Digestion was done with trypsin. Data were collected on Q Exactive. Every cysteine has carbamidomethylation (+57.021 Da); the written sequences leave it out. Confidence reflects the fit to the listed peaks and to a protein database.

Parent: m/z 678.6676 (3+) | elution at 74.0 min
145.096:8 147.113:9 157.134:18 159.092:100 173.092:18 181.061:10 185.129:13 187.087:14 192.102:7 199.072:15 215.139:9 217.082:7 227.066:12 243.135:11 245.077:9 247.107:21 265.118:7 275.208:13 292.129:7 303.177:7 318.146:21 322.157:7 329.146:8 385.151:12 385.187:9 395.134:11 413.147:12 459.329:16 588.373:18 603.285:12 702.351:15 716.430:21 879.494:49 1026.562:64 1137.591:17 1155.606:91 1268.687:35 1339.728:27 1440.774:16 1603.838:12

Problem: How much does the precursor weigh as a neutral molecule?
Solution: 2032.981 Da, calculated as (m/z − 1.00728) × 3.

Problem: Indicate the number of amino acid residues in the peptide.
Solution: It contains 16 residues.

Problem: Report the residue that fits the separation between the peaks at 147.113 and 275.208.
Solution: Measured gap 128.095 versus residue mass 128.095: a match to lysine (K).

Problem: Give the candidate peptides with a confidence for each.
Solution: {"EDWYTAIEFYQEALKK": "near certain"}

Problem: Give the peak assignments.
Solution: {"immonium W": 159.092, "y9": 1155.606, "y8": 1026.562, "y7": 879.494, "y10": 1268.687, "y11": 1339.728, "y6": 716.430, "internal YT-H2O": 247.107, "internal AI-CO": 157.134, "y5": 588.373, "internal TA": 173.092, "y9-H2O": 1137.591, "y4": 459.329, "y12": 1440.774, "y2": 275.208, "internal AI": 185.129, "b3-H2O": 413.147, "y13": 1603.838, "b2-H2O": 227.066, "internal IE": 243.135, "y1": 147.113, "internal IE-CO": 215.139, "b2": 245.077, "internal TA-CO": 145.096, "internal QEA": 329.146, "internal YT": 265.118, "a2": 217.082, "internal YQ": 292.129}

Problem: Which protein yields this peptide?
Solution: Tetratricopeptide repeat protein (FUT82_15070, A0A0B7GWD4, Treponema phagedenis), residues 50 to 65.

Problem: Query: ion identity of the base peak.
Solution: That's immonium W at m/z 159.092, in other words the immonium ion of tryptophan.

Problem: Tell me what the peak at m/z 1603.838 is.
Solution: The ion y13 accounts for m/z 1603.838: the last 13 residues (YTAIEFYQEALKK), charge 1+.